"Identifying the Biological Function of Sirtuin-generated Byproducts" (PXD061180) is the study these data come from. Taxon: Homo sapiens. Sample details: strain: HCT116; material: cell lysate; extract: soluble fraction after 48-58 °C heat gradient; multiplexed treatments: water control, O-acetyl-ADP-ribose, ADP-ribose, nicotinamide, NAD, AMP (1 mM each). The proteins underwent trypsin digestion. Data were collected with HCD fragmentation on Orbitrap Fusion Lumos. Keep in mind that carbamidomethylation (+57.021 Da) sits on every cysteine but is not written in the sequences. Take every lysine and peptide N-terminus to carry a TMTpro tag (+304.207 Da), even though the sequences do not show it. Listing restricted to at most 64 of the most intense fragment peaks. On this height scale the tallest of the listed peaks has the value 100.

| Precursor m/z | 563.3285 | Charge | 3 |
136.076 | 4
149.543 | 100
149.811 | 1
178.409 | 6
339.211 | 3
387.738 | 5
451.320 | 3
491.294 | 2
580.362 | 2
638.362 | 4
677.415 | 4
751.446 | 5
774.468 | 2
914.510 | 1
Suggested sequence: WFLYPPEK
ID confidence: very high, 99%
Other contenders: -
Modifications: only the fixed ones
Formula: C72[13C]14H124N12[15N]4O18
Theoretical neutral mass: 1686.9631 Da
Share of listed intensity explained: 24%
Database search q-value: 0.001
Protein: JmjC domain-containing protein 8 (JMJD8, Q96S16)
Taxon: Homo sapiens
Neutral mass: 1686.964 Da
Residues whose order the peaks leave open: none
Ions assigned:
| m/z | ion |
|---|---|
| 387.738 | y4^2 |
| 751.446 | b3 |
| 677.415 | y3 |
| 136.076 | Imm-Y |
| 638.362 | b2 |
| 339.211 | y3^2 |
| 451.320 | y1 |
| 774.468 | y4 |
| 491.294 | b1 |
| 580.362 | y2 |
| 914.510 | b4 |